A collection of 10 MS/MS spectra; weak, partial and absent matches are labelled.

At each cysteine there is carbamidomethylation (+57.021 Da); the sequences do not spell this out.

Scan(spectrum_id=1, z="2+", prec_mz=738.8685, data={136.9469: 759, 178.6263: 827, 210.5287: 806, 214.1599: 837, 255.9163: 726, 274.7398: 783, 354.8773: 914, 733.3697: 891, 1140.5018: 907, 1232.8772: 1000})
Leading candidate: GMEQKGIIEQMGR
ID confidence: 50%
Alternative assignments: none close
What each peak is: 733.3697: y(6)

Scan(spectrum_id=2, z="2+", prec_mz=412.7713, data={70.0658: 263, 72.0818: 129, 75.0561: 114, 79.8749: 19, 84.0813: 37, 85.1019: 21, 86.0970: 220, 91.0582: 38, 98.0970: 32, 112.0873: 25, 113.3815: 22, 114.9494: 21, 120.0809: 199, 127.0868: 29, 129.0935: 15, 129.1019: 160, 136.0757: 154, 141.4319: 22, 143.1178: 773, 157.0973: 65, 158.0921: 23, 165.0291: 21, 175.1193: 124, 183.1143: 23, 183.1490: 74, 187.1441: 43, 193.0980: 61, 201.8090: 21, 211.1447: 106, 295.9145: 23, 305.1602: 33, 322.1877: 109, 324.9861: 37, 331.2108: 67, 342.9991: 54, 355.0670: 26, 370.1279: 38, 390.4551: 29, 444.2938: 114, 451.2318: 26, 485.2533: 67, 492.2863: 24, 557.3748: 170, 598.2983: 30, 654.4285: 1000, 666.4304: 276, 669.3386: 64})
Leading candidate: not identified

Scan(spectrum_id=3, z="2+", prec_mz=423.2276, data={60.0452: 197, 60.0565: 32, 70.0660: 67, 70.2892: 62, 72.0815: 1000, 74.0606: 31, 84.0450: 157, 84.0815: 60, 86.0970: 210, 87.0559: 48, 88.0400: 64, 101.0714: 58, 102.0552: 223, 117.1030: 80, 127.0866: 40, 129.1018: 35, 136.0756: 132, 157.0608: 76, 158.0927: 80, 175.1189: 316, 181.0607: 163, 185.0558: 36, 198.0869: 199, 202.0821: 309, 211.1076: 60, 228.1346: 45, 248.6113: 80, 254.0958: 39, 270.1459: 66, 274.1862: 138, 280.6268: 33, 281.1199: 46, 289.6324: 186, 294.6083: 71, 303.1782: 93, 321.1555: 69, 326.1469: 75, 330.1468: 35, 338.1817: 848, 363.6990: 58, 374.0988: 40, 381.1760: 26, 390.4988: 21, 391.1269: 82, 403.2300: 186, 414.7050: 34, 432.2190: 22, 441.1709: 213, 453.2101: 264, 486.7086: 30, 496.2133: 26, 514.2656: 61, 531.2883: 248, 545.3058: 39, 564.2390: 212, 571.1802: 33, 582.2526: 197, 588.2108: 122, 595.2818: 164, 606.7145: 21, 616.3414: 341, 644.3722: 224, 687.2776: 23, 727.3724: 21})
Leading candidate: SNLQEVR
ID confidence: 85%
Alternative assignments: none close
Mods: none
Chemical formula: C34H60N12O13
What each peak is: 60.0452: a(1); 72.0815: imm(V); 84.0450: imm(E-18); 86.0970: imm(L/I); 87.0559: imm(N); 101.0714: imm(Q); 102.0552: imm(E); 158.0927: y(1)-17; 175.1189: y(1); 185.0558: b(2)-17; 202.0821: b(2); 274.1862: y(2); 403.2300: y(3); 514.2656: y(4)-17; 531.2883: y(4); 644.3722: y(5)

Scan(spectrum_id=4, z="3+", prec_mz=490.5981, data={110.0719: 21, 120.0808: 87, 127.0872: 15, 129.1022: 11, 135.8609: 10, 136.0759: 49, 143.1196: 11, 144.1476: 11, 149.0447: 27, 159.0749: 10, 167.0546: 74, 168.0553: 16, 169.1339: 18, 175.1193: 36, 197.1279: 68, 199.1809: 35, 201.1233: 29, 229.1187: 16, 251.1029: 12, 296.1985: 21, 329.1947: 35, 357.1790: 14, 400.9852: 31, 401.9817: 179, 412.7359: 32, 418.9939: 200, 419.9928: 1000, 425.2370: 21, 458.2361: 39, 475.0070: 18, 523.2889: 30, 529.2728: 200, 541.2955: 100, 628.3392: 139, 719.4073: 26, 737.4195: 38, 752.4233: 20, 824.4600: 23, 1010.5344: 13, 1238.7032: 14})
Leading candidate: not identified

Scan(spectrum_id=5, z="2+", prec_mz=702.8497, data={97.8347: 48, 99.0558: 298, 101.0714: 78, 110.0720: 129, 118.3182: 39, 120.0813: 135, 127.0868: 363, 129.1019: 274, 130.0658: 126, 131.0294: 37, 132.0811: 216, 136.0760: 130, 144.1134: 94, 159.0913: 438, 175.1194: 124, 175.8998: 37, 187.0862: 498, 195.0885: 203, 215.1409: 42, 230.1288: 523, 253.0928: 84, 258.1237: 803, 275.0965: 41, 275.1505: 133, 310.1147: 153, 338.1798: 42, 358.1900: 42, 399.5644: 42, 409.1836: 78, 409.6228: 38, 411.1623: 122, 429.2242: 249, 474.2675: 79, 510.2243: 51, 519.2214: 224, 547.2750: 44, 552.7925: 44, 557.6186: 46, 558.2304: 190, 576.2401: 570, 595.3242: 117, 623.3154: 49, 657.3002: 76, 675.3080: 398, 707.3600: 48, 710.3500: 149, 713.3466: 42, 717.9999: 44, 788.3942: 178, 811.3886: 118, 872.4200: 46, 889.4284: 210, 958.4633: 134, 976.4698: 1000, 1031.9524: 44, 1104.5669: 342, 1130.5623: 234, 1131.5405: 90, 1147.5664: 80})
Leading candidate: no peptide assigned

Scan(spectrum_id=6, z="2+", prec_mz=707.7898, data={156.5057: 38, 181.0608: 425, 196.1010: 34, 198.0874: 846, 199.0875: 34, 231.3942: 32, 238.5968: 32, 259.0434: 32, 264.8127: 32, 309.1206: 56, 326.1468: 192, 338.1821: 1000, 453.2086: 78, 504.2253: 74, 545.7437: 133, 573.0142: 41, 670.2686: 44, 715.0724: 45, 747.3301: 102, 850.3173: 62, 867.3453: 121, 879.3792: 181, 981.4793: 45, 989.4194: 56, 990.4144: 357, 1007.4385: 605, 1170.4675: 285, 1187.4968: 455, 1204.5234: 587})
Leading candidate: unknown

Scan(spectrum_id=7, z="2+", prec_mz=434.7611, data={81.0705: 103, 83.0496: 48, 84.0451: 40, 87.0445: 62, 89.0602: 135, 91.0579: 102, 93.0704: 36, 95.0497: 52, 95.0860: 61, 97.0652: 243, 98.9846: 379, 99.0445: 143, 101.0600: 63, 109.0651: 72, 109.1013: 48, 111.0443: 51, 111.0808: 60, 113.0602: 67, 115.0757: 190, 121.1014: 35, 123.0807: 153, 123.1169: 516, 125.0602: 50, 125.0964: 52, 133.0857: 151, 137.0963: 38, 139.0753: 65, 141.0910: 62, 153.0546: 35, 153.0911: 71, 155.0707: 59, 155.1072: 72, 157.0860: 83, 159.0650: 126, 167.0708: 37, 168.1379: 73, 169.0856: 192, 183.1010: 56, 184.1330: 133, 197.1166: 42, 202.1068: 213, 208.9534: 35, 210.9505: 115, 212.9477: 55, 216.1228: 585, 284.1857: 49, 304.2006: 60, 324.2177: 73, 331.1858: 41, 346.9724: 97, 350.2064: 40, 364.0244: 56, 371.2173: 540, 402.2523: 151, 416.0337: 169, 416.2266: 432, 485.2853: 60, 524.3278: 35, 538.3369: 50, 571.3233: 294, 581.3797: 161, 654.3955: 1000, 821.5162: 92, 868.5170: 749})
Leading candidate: unassigned

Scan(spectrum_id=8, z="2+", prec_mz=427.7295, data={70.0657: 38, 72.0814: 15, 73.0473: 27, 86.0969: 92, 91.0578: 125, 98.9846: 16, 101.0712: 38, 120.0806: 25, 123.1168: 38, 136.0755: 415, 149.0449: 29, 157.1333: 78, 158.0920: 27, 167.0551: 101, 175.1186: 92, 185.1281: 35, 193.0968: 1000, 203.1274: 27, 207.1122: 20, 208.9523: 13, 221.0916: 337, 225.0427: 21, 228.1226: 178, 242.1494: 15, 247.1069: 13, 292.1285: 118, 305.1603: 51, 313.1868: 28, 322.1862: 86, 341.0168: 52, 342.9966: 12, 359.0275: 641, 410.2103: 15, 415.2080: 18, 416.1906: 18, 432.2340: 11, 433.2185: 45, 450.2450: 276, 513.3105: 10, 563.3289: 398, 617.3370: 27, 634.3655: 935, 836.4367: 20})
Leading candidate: GYALQFR
ID confidence: 80%
Alternative assignments: none close
What each peak is: 86.0969: imm(L/I); 101.0712: imm(Q); 120.0806: imm(F); 136.0755: imm(Y); 157.1333: AL-28 internal; 158.0920: y(1)-17; 175.1186: y(1); 185.1281: AL internal; 193.0968: a(2); 221.0916: b(2); 242.1494: LQ internal; 292.1285: b(3); 305.1603: y(2)-17; 313.1868: ALQ internal; 322.1862: y(2); 432.2340: y(3)-18; 433.2185: y(3)-17; 450.2450: y(3); 563.3289: y(4); 617.3370: y(5)-17; 634.3655: y(5)

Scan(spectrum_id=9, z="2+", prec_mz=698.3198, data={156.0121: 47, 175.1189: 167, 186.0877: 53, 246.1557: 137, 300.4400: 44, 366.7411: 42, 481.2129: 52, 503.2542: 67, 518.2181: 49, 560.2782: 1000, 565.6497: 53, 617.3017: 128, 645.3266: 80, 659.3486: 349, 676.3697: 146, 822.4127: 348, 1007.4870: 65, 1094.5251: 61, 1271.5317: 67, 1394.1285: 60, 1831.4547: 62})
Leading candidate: not identified

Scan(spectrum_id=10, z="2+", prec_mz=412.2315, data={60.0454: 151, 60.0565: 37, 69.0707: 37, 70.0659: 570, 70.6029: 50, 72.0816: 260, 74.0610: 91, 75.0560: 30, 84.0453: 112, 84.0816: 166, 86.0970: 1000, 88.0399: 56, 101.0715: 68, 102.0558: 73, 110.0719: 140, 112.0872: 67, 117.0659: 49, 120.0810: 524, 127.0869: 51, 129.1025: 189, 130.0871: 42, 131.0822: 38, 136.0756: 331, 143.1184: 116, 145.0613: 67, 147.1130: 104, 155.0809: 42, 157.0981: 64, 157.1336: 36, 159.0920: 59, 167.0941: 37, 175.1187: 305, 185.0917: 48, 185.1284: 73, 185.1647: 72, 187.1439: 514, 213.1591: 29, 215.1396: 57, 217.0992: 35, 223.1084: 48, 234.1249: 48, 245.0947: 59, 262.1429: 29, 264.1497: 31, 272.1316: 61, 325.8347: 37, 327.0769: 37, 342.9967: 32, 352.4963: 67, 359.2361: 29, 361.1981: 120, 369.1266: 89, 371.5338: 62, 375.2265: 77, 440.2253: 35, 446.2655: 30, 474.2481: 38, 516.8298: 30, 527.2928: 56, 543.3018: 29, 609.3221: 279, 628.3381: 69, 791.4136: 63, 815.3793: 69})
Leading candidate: TIYALDK
ID confidence: 75%
Alternative assignments: none close
What each peak is: 74.0610: a(1); 84.0816: imm(K-17); 86.0970: imm(L/I); 88.0399: imm(D); 129.1025: y(1)-18; 130.0871: y(1)-17; 136.0756: imm(Y); 147.1130: y(1); 187.1439: a(2); 215.1396: b(2); 262.1429: y(2); 375.2265: y(3); 446.2655: y(4); 609.3221: y(5)

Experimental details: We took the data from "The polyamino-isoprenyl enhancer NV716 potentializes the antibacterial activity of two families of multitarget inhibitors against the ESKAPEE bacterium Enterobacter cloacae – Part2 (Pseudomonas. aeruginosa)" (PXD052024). Species sampled: Pseudomonas aeruginosa BWHPSA046. Digestion: trypsin. The mass spectrometer used for acquisition was Q Exactive Plus. These are deconvoluted peaks, so an ion of higher charge, the precursor included, can appear at its 1+ m/z.